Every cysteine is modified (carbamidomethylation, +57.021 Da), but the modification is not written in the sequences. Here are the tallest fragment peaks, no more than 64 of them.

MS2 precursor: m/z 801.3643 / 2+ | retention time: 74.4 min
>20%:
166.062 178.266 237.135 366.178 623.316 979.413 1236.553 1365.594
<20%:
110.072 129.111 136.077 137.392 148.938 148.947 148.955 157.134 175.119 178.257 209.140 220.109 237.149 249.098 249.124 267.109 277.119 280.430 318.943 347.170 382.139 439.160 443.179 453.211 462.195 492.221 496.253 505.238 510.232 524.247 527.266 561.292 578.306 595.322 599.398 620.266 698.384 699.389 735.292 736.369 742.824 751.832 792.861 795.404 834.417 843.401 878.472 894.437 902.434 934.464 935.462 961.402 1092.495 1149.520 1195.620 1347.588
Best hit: VHESGLPFDDASGDR - 99%
PTMs: none
Elemental formula: C67H100N20O26
Calculated mass: 1600.7118 Da
Precursor mass error: +1.4 ppm
Intensity explained: 75%
Bonds covered: 11 of 14
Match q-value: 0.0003
From protein: Probable uracil-DNA glycosylase protein (RHE_CH02439, Q2K7H0)
Organism: Rhizobium etli
Measured neutral mass: 1600.714 Da
Identified fragments:
* 175.119 = y_1
* 347.170 = y_3
* 505.238 = y_5
* 620.266 = y_6
* 735.292 = y_7
* 979.413 = y_9
* 1092.495 = y_10
* 1149.520 = y_11
* 1236.553 = y_12
* 1365.594 = y_13
* 751.832 = y_14^2
* 237.135 = b_2
* 366.178 = b_3
* 453.211 = b_4
* 510.232 = b_5
* 623.316 = b_6
* 961.402 = y_9-H2O
* 1347.588 = y_13-H2O
* 742.824 = y_14-H2O^2
* 492.221 = b_5-H2O
* 209.140 = a_2
* 595.322 = a_6
* 249.098 = int(HE-H2O)
* 267.109 = int(HE)
* 110.072 = H immonium

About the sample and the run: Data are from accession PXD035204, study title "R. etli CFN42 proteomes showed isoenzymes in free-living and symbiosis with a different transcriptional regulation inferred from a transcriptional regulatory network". The analysed material came from Rhizobium etli CFN 42. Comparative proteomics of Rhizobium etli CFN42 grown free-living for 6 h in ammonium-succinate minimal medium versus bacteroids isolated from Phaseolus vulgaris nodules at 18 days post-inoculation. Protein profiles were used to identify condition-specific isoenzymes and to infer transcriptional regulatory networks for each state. Conditions of this sample: strain: CFN42; material: free-living cells; setting: free-living culture; time: 6 h growth; medium: minimal medium with ammonium chloride and succinate. Digestion protease: trypsin. Instrument: LTQ (fragmentation by HCD).